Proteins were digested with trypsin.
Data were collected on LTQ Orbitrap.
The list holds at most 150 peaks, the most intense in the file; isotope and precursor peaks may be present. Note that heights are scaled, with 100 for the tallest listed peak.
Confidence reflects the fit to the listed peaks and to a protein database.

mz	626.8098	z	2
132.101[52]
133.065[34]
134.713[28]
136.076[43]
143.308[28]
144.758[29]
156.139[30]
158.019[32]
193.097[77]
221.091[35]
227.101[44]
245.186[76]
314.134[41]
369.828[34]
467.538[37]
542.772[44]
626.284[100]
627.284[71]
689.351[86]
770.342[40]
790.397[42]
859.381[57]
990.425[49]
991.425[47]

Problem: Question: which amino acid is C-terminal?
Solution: The residue is leucine or isoleucine (L/I).

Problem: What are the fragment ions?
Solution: 132.101 [y(1) +L]; 245.186 [y(2) +L]; 689.351 [y(6)]; 790.397 [y(7) +T]; 221.091 [b(2) +GY]; 859.381 [b(8)-H2O]; 990.425 [b(9)-H2O]; 193.097 [a(2)]; 227.101 [internal PE]; 314.134 [internal PES]; 136.076 [immonium Y]; 991.425 [b(9)-H2O isotope]

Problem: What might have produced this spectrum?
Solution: GYIETPESMLL (confidence 99%)

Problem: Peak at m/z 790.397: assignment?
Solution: The peak at m/z 790.397 comes from y(7), that is, the last 7 residues (TPESMLL), charge 1+.

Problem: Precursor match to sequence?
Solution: The m/z should be 626.8101 in theory, so the error is -0.5 ppm.

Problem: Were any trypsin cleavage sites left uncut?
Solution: Missed cleavages: none.